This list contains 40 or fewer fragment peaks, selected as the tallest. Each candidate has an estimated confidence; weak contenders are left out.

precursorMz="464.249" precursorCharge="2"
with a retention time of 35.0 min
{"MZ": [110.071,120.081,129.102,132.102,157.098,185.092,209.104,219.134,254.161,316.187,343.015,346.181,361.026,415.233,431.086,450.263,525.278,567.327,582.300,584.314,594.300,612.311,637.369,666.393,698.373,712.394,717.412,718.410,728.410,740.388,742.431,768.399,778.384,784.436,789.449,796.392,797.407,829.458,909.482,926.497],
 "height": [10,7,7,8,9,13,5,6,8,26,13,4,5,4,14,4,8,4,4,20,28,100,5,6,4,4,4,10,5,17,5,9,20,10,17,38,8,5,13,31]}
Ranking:
1) RPDSGVPSL | 55%
2) PSRDVGPSL | 25%
Peak labels (first sequence): 612.31: b6, 796.39: b8, 594.30: b6-H2O, 316.19: y3, 584.31: a6, 778.38: b8-H2O, 185.09: internal-PS, 768.40: a8, 157.10: internal-GV, 132.10: y1, 254.16: b2, 129.10: internal-GV-CO, 219.13: y2, 346.18: b7-H2O++

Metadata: In terms of species, the sample is from Homo sapiens. Experimental condition: material: primary tumor tissue (colon); clinical group: colorectal adenocarcinoma; extract: HLA class I peptides (W6/32 immunoprecipitation). The analysis was done without digesting the sample with a protease. The data come from Orbitrap Ascend.